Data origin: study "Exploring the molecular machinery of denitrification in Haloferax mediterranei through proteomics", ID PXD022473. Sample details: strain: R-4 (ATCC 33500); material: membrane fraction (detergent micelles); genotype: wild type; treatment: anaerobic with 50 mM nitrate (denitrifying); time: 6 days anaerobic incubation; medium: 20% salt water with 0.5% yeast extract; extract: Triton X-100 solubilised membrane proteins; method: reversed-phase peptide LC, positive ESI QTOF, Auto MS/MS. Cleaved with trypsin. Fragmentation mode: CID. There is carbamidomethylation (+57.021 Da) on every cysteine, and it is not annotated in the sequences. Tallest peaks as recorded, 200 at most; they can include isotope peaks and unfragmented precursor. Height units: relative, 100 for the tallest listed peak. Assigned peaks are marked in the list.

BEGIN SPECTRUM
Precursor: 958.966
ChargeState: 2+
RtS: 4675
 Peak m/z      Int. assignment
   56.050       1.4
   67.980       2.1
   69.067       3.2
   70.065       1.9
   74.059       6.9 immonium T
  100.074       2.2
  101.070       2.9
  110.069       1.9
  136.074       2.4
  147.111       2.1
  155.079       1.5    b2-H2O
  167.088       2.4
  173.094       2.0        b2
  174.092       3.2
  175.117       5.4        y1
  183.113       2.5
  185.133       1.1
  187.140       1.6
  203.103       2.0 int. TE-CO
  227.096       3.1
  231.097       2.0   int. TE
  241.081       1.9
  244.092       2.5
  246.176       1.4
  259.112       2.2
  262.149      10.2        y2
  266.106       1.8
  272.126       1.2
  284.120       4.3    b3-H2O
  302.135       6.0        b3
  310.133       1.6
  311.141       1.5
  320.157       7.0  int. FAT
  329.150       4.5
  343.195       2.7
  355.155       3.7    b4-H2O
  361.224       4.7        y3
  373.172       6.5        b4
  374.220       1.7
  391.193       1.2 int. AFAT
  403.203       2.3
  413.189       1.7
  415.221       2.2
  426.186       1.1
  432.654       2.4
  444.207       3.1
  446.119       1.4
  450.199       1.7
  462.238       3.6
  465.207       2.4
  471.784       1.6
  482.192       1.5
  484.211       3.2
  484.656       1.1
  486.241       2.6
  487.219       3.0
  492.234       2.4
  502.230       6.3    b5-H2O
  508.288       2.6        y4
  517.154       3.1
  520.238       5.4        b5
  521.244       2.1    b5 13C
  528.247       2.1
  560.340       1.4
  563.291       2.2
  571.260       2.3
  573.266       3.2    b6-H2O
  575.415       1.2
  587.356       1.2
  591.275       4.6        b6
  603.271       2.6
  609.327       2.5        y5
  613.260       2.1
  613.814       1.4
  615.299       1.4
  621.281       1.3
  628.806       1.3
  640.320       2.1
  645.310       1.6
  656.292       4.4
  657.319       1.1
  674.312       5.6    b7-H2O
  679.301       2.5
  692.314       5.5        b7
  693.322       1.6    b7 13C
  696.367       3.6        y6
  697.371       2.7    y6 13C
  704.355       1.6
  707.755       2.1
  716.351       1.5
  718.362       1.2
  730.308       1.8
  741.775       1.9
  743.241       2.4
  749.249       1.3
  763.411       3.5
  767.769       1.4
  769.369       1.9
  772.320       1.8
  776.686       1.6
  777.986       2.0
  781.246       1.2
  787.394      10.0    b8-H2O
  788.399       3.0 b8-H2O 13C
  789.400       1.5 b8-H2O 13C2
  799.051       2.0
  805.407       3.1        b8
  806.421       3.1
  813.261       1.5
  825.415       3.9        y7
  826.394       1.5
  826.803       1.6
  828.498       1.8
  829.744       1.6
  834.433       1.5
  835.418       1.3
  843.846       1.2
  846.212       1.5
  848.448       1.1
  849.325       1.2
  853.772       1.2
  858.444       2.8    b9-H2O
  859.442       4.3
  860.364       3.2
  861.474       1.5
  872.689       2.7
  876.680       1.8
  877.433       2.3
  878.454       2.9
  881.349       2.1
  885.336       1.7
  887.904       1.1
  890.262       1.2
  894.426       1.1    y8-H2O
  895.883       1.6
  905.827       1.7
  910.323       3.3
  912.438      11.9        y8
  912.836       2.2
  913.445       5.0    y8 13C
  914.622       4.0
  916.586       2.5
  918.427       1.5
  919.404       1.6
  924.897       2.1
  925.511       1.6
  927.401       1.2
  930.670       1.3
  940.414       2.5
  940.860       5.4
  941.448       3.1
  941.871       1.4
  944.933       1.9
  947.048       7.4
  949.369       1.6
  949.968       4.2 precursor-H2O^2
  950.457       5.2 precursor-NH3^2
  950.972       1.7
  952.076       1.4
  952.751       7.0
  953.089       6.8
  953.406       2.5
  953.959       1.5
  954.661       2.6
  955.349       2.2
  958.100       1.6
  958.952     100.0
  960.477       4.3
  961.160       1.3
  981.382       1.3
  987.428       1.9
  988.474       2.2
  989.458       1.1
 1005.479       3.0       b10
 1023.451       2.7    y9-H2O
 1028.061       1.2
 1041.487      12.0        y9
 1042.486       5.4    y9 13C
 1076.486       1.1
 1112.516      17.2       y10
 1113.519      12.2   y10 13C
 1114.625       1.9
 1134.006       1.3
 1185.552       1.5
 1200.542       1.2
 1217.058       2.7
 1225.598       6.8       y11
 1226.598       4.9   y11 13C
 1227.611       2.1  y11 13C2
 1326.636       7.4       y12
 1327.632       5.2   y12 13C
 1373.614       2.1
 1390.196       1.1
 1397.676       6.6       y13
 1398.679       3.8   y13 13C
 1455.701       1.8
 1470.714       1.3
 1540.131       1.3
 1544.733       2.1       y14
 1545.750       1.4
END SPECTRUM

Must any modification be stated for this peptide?
Nope.

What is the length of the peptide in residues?
Its length is 18 residues.

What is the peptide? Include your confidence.
ATEAFATIAESESTFVSR
Reliability: almost certain

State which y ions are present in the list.
y1, y2, y3, y4, y5, y6, y7, y8, y9, y10, y11, y12, y13 and y14.

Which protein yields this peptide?
Molybdate transport protein (HFX_1982, I3R615), residues 154 to 171; it is shared, with other genes numbering 1.